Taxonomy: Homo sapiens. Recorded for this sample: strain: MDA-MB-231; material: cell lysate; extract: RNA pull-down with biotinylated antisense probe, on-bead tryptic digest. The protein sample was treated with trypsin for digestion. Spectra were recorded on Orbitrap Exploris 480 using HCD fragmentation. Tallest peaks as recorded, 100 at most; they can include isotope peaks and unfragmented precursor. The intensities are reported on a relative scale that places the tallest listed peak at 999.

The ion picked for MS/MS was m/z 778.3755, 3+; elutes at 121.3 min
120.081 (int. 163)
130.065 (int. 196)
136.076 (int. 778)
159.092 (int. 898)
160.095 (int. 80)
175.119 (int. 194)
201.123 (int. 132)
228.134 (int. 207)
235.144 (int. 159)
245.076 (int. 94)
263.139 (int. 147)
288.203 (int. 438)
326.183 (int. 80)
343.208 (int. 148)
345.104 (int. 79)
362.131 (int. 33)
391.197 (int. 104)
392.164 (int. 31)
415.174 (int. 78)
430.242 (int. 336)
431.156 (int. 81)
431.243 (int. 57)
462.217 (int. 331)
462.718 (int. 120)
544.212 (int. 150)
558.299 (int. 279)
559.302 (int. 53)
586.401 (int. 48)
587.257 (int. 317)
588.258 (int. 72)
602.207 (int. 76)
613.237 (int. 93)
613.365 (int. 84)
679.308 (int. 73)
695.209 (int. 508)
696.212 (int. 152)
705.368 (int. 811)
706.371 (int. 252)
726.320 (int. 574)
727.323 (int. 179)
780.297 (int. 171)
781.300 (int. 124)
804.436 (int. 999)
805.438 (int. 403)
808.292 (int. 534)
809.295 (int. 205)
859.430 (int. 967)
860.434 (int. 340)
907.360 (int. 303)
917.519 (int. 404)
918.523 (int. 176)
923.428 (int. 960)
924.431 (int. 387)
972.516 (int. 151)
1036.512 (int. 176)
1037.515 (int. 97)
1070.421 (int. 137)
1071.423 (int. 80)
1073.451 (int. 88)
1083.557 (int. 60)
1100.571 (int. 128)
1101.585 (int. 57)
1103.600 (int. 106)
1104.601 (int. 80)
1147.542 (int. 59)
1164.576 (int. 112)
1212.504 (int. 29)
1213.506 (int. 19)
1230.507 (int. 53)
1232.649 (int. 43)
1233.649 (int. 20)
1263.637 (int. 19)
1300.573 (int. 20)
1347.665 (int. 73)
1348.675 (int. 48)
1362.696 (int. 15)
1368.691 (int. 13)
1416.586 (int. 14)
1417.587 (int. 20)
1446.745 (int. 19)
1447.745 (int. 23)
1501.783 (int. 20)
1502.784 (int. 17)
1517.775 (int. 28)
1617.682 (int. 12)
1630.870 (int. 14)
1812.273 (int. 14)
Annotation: y1 175.119, y3 343.208, y4 430.242, y5 558.299, y6 705.368, y7 804.436, y8 917.519, y9 1103.600, y10 1232.649, y11 1347.665, y12 1446.745, y13 1517.775, y14 1630.870, b3 345.104, b5 602.207, b11 1230.507, b12 1416.586, y3-NH3 326.183, b11-H2O 1212.504, int DEW 431.156, imm(F) 120.081, imm(W) 159.092, imm(W) iso1 160.095, y4 iso1 431.243, y5 iso1 559.302, y6 iso1 706.371, y7 iso1 805.438, y8 iso1 918.523, y9 iso1 1104.601, b11-H2O iso1 1213.506, y10 iso1 1233.649, y11 iso1 1348.675, b12 iso1 1417.587, y12 iso1 1447.745
Hits: {"DNDQETIAVDEWIVFQSPAR": "99%"}
Modifications: none
Molecular formula: C102H153N27O36
Calculated mass: 2332.0972 Da
Bond coverage: 15 of 19
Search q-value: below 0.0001
Species: Homo sapiens
Observed mass: 2332.105 Da